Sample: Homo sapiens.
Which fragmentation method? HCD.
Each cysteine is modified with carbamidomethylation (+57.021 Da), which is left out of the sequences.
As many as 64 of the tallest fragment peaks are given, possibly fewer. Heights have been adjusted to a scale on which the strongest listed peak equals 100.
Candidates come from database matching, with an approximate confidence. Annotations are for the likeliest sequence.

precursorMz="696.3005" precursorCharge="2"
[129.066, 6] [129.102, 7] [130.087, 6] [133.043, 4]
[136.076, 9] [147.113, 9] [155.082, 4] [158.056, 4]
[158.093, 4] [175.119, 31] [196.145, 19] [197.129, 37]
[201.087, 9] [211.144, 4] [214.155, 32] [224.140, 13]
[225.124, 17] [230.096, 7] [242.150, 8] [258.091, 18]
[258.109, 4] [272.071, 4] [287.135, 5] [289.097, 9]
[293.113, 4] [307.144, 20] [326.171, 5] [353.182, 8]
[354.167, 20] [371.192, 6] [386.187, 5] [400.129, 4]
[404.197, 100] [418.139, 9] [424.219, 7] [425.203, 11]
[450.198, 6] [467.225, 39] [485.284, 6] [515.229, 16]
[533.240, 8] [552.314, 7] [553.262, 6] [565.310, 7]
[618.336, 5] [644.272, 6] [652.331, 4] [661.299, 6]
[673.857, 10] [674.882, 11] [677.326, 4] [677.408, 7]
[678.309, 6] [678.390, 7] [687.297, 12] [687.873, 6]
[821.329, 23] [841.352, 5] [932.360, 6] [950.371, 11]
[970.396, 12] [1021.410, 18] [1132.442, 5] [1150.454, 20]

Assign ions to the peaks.
147.113	y1 +K
307.144	y2 +C
404.197	y3 +P
533.240	y4 +E
661.299	y5 +Q
821.329	y6 +C
950.371	y7 +Q[+0.9840]
1021.410	y8 +A
1150.454	y9 +E
242.150	b2 +QL
371.192	b3 +E
129.102	y1-H2O
130.087	y1-NH3
386.187	y3-H2O
515.229	y4-H2O
644.272	y5-NH3
932.360	y7-H2O
1132.442	y9-H2O
224.140	b2-H2O
225.124	b2-NH3
353.182	b3-H2O
354.167	b3-NH3
424.219	b4-H2O
425.203	b4-NH3
553.262	b5-H2O
841.352	b7-H2O
970.396	b8-H2O
214.155	a2
687.297	prec-H2O^2+
201.087	EA internal
230.096	PC-CO internal
258.091	PC internal
258.109	QE internal
289.097	CQ internal
418.139	Q[+0.9840]CQ internal
133.043	immonium C(cam)

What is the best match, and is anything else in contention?
QLEAQ[+0.9840]CQEPCK (prob. 0.99)